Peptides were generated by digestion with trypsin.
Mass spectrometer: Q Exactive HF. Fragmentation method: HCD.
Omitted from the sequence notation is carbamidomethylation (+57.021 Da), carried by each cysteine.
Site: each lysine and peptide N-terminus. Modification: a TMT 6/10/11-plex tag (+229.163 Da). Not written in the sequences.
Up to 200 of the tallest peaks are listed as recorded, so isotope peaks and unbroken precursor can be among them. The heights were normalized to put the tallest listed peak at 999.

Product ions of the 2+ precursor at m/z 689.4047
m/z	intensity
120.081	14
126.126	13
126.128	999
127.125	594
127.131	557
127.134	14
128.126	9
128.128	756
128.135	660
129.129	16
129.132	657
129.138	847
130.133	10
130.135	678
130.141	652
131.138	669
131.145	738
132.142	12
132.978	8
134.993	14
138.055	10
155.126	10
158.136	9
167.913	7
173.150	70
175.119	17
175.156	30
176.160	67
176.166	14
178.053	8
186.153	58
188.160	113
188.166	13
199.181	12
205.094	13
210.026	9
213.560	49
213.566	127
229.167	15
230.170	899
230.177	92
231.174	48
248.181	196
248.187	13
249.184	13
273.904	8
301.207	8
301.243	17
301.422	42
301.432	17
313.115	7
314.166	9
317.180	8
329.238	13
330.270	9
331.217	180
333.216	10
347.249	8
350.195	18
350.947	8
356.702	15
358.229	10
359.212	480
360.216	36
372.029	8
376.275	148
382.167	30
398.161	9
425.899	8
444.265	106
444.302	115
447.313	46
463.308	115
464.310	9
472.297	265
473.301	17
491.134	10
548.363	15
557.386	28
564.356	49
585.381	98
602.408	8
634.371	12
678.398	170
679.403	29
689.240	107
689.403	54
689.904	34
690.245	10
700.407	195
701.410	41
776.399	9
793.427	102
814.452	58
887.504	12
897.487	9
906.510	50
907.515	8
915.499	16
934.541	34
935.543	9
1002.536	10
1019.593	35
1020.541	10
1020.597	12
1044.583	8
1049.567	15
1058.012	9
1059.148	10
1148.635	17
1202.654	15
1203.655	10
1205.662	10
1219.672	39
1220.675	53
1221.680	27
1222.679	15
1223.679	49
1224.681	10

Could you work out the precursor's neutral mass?
1376.795 Da, the result of (m/z minus 1.00728) times 2.

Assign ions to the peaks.
376.275 y1 +K, 463.308 y2 +S, 564.356 y3 +T, 678.398 y4 +N, 793.427 y5 +D, 906.510 y6 +I, 1019.593 y7 +I, 359.212 b1 +E, 472.297 b2 +I, 585.381 b3 +I, 700.407 b4 +D, 814.452 b5 +N, 915.499 b6 +T, 1002.536 b7 +S, 776.399 y5-NH3, 897.487 b6-H2O, 331.217 a1, 444.302 a2, 557.386 a3, 887.504 a6, 689.403 precursor^2, 230.170 intact tag, 126.126 reporter, 126.128 reporter, 127.125 reporter, 127.131 reporter, 127.134 reporter, 128.126 reporter, 128.128 reporter, 128.135 reporter, 129.129 reporter, 129.132 reporter, 129.138 reporter, 130.133 reporter, 130.135 reporter, 130.141 reporter, 131.138 reporter, 131.145 reporter, 132.142 reporter iso1, 231.174 intact tag iso1, 360.216 b1 iso1, 464.310 y2 iso1, 473.301 b2 iso1, 679.403 y4 iso1, 689.904 precursor^2 iso1, 701.410 b4 iso1, 907.515 y6 iso1, 1020.597 y7 iso1

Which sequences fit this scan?
EIIDNTSK, confident, 99%

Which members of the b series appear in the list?
b1, b2, b3, b4, b5, b6 and b7.